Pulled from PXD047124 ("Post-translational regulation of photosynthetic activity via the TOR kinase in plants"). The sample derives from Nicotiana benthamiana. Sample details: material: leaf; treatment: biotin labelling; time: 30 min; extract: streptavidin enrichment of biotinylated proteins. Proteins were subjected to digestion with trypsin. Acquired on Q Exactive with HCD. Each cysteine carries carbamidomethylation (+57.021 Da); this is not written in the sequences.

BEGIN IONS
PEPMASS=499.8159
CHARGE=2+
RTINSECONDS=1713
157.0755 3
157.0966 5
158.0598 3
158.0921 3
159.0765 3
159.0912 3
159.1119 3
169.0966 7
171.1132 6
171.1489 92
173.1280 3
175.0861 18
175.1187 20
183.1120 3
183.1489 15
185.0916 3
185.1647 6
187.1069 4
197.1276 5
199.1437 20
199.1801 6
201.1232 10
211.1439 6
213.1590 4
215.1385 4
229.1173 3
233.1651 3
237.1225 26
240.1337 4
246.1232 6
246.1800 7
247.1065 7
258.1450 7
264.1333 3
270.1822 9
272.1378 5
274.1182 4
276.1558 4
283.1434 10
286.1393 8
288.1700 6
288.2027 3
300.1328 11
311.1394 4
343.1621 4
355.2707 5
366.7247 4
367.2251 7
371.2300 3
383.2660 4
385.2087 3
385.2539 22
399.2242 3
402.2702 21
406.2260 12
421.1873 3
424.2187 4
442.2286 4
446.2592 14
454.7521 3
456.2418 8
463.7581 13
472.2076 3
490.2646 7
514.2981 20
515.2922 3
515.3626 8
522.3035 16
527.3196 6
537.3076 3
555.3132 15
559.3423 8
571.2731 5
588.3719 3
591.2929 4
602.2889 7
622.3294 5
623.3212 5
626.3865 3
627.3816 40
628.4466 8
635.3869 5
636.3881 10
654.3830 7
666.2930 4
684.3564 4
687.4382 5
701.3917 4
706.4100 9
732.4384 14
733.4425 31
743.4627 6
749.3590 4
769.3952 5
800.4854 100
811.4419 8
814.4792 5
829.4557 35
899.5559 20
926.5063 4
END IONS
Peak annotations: 246.18 y2; 402.27 y4; 515.36 y5; 628.45 y6; 743.46 y7; 800.49 y8; 899.56 y9; 199.14 b2; 654.38 b7; 171.15 a2; 626.39 a7; 270.18 int IGV; 286.14 int GDL; 383.27 int LIGV; 385.21 int VGDL; 399.22 int GDLI
Candidates:
  VVGDLIGVVK, 0.99
Chemical formula: C46H83N11O13
Calculated monoisotopic mass: 997.6172 Da
Error: +0.1 ppm
Cleavages seen: 8 of 9
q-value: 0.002
Measured neutral mass: 997.617 Da
Order not fixed by the main ion series: V9-K10